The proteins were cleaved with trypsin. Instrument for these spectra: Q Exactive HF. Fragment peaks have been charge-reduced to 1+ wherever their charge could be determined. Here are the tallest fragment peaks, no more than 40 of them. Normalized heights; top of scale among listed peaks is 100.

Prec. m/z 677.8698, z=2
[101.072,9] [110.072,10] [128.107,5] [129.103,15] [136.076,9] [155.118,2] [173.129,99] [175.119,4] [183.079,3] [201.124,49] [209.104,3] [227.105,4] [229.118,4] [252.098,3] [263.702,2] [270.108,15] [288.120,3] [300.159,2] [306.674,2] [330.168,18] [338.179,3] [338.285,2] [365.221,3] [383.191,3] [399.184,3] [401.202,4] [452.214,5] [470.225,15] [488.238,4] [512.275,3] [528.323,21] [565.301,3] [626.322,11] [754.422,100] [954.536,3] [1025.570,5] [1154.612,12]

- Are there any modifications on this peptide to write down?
  No modifications to list.

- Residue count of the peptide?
  It has 12 residues.

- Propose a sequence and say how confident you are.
  * TVEASIPEPQRK | 0.99

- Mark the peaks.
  {"Imm-Q": 101.072, "y1-H2O": 129.103, "a2": 173.129, "b2": 201.124, "PE internal": 227.105, "VE internal": 229.118, "EAS-H2O internal": 270.108, "EAS internal": 288.120, "b3": 330.168, "b4-H2O": 383.191, "b4": 401.202, "PEPQ internal": 452.214, "b5-H2O": 470.225, "b5": 488.238, "y4": 528.323, "y6": 754.422, "y8": 954.536, "y9": 1025.570, "y10": 1154.612}

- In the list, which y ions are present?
  y4, y6, y8, y9 and y10.

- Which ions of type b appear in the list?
  b2, b3, b4 and b5.

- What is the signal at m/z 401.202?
  It is b4 at m/z 401.202: the first 4 residues (TVEA), charge 1+.